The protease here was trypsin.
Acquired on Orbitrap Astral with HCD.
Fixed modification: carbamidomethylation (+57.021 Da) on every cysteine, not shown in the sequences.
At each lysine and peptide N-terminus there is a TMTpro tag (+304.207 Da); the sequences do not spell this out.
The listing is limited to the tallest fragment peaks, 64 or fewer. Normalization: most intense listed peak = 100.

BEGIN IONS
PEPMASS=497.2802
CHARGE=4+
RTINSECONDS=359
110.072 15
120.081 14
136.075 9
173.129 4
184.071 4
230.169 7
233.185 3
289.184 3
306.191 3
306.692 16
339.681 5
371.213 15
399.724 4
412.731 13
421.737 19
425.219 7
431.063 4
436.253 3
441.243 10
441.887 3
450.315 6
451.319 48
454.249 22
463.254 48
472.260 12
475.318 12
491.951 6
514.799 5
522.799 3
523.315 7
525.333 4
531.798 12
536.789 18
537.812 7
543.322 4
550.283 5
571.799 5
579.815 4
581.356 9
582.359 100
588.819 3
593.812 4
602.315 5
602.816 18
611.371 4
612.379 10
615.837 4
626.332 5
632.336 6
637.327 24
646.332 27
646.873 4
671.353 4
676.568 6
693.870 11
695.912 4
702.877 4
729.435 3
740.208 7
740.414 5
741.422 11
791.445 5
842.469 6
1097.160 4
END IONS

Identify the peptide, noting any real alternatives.
GIHETTFNSIMK
Probability correct: 0.99
Other candidates: none in contention

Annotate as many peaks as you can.
- 110.072: immonium H
- 120.081: immonium F
- 306.692: b3^2
- 371.213: b4^2
- 412.731: b5-H2O^2
- 421.737: b5^2
- 451.319: y1
- 463.254: b6-H2O^2
- 472.260: b6^2
- 475.318: b2
- 536.789: b7-H2O^2
- 582.359: y2
- 593.812: b8-H2O^2
- 602.816: b8^2
- 612.379: b3
- 637.327: b9-H2O^2
- 646.332: b9^2
- 693.870: b10-H2O^2
- 702.877: b10^2
- 741.422: b4
- 842.469: b5

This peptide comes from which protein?
Actin, cytoplasmic 2 (ACTG1, P63261), residues 273 to 284; the same sequence is also encoded elsewhere (other genes: 6).

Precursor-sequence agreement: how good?
The error is +0.8 ppm relative to the theoretical m/z of 497.2798.

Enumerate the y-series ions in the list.
y1 and y2.